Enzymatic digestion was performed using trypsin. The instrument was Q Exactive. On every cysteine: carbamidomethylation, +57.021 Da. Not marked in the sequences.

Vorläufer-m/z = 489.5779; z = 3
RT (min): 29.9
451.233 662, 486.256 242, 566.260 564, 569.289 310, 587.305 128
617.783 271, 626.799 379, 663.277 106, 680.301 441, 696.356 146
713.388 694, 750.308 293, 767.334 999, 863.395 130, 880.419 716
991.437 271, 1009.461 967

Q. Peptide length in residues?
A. It contains 12 residues.

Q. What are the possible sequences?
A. TLDKELSNDFER (confidence 99%)

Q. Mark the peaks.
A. y6 (767.334), y8 (1009.461), y7 (880.419), y3 (451.233), y4 (566.260), y5 (680.301), y10²⁺ (626.799), y9²⁺ (569.289), y6-NH3 (750.308), int LDKE (486.256), y7-NH3 (863.395), b5 (587.305), y5-NH3 (663.277)

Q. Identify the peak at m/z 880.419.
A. That peak, m/z 880.419, is y7: the last 7 residues (LSNDFER), charge 1+.

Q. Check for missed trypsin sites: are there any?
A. Yes; the enzyme missed 1, after K4.